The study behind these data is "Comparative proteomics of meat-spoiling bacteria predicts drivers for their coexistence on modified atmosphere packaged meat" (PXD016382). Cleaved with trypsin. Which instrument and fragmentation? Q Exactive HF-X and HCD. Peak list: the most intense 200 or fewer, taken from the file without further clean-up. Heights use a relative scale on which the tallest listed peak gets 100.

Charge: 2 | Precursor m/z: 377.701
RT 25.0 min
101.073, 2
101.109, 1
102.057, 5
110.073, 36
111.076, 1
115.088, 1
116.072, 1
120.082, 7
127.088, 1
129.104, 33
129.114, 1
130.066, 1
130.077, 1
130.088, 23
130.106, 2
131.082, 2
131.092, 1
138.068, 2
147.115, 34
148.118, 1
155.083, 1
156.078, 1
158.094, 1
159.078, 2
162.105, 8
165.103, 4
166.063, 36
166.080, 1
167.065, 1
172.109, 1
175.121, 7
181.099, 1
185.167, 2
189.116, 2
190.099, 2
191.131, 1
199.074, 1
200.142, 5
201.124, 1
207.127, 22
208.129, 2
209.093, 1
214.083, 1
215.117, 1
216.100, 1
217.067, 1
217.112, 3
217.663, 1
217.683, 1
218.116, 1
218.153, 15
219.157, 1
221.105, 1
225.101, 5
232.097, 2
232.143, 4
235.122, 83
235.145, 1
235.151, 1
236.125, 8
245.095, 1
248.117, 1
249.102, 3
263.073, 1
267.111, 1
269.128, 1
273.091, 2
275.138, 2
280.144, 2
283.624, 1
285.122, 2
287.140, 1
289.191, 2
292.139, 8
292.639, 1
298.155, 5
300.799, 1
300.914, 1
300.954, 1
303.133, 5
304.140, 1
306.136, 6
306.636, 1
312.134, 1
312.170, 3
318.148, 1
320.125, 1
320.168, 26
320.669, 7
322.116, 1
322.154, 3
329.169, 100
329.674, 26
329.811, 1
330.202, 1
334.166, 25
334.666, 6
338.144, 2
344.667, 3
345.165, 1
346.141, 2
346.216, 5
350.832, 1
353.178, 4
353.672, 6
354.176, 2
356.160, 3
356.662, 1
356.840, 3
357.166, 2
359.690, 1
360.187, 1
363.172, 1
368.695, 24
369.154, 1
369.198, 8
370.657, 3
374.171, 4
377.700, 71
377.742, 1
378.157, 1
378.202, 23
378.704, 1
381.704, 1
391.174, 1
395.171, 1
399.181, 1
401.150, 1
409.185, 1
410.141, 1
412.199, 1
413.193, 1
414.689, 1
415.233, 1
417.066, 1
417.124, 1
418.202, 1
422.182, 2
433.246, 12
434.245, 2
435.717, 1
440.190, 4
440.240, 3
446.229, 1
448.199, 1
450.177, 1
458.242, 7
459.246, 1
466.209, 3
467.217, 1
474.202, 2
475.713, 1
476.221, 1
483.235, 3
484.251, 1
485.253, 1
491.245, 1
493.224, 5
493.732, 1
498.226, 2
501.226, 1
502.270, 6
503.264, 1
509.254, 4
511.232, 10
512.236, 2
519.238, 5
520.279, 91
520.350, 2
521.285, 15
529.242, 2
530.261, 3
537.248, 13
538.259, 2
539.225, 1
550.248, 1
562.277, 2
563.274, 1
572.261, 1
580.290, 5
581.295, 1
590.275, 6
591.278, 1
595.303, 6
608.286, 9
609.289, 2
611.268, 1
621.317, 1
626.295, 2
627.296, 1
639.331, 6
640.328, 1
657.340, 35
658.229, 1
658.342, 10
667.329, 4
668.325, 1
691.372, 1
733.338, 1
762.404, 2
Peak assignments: imm(K) at 101.109, imm(H) at 110.073, imm(H)+i at 111.076, y(1)-H2O at 129.104, y(1)-NH3 at 130.088, y(1)-NH3+i at 131.092, y(1) at 147.115, y(1)+i at 148.118, y(2)-H2O at 200.142, y(2)-NH3 at 201.124, a(2) at 207.127, a(2)+i at 208.129, internal-SSG-H2O at 214.083, internal-SGA at 216.100, b(2)-H2O at 217.112, b(2)-H2O+i at 218.116, y(2) at 218.153, y(2)+i at 219.157, internal-HS at 225.101, internal-SSG at 232.097, b(2) at 235.122, b(2)+i at 236.125, b(6)²⁺ at 269.128, internal-SGAA at 287.140, y(3) at 289.191, internal-SSGA at 303.133, internal-HSS at 312.134, y(7)-H2O²⁺ at 320.168, y(7)-H2O²⁺+i at 320.669, b(3) at 322.154, y(4) at 346.216, parent-H2O²⁺ at 368.695, internal-HSSG at 369.154, parent-H2O²⁺+i at 369.198, parent²⁺ at 377.700, parent²⁺+i at 378.202, parent²⁺+2i at 378.704, b(4)-H2O at 391.174, b(4) at 409.185, y(5)-H2O at 415.233, y(5) at 433.246, y(5)+i at 434.245, b(5)-H2O at 448.199, b(5) at 466.209, y(6)-H2O at 502.270, a(6) at 509.254, b(6)-H2O at 519.238, y(6) at 520.279, y(6)+i at 521.285, b(6) at 537.248, a(7) at 580.290, a(7)+i at 581.295, b(7)-H2O at 590.275, b(7)-H2O+i at 591.278, b(7) at 608.286, b(7)+i at 609.289, y(7)-H2O at 639.331, y(7)-H2O+i at 640.328, y(7) at 657.340, y(7)+i at 658.342
Hits:
1. PHSSGAAK	99%
Share of listed intensity explained: 60%; Cleavages seen: 7 of 7; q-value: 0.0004; Specificity: one end was not made by the enzyme